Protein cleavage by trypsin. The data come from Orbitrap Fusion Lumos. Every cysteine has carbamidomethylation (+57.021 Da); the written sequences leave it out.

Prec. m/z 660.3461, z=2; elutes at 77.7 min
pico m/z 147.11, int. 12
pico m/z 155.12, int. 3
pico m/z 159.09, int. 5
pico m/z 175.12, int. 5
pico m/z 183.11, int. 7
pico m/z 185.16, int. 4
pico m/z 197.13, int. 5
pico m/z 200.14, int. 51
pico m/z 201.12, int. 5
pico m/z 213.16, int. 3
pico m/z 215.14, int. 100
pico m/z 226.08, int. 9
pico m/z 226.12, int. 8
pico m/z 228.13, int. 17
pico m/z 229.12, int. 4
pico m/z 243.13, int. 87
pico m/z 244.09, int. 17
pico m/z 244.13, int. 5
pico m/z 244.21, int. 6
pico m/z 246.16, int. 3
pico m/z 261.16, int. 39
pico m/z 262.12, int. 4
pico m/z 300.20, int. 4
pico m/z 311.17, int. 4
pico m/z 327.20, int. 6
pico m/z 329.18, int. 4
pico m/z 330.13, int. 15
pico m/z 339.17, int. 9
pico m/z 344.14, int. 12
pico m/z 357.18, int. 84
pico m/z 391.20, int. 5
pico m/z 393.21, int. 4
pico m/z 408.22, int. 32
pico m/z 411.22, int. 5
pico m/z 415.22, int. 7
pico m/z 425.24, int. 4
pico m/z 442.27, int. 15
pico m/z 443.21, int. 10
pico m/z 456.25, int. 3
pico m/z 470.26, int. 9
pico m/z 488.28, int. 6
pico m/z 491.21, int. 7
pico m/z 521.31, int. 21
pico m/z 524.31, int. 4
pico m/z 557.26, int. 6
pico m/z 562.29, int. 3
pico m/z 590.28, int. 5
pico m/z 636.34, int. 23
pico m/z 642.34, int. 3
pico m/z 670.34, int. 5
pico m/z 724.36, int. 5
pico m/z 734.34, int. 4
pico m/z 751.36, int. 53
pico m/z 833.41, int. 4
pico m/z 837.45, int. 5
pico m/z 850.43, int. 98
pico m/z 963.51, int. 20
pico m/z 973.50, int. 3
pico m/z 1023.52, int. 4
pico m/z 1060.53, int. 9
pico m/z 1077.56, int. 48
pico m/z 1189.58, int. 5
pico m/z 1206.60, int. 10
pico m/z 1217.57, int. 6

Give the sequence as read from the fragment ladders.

Charge 2+ and m/z 660.3461 put the neutral mass of the precursor at 1318.678 Da.

Stepping through the y ions from the C-terminus, beginning from water plus a proton (19.018):
y1 147.11: +128.09 = K
y2 261.16: +114.05 = N
y3 408.22: +147.06 = F
y4 521.31: +113.09 = L/I
y5 636.34: +115.03 = D
y6 751.36: +115.02 = D
y7 850.43: +99.07 = V
y8 963.51: +113.08 = L/I
y9 1077.56: +114.05 = N
y10 1206.60: +129.04 = E
From: last y ion; to: whole peptide (MH+); difference: 113.08 = L/I

b ladder, starting at 1.007 for a proton, read from the N-terminus:
b2 243.13: +242.12 = maybe E + L/I, or K + N; order not shown
b3 357.18: +114.05 = N
b4 470.26: +113.08 = L/I

The match is the peptide LENIVDDLFNK. Its calculated mass is 1318.677 Da. Telling L from I takes more than these masses.

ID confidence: 99%
Annotation: 147.11 is y1; 261.16 is y2; 408.22 is y3; 521.31 is y4; 636.34 is y5; 751.36 is y6; 850.43 is y7; 963.51 is y8; 1077.56 is y9; 1206.60 is y10; 243.13 is b2; 357.18 is b3; 470.26 is b4; 244.13 is y2-NH3; 391.20 is y3-NH3; 734.34 is y6-NH3; 833.41 is y7-NH3; 1060.53 is y9-NH3; 1189.58 is y10-NH3; 339.17 is b3-H2O; 215.14 is a2; 329.18 is a3; 442.27 is a4; 185.16 is internal IV-CO; 200.14 is internal NI-CO; 201.12 is internal DL-CO; 213.16 is internal IV; 226.08 is internal EN-H2O; 228.13 is internal NI; 229.12 is internal DL; 244.09 is internal EN; 262.12 is internal FN; 327.20 is internal NIV; 330.13 is internal VDD; 344.14 is internal DDL; 443.21 is internal IVDD; 456.25 is internal ENIV; 491.21 is internal DDLF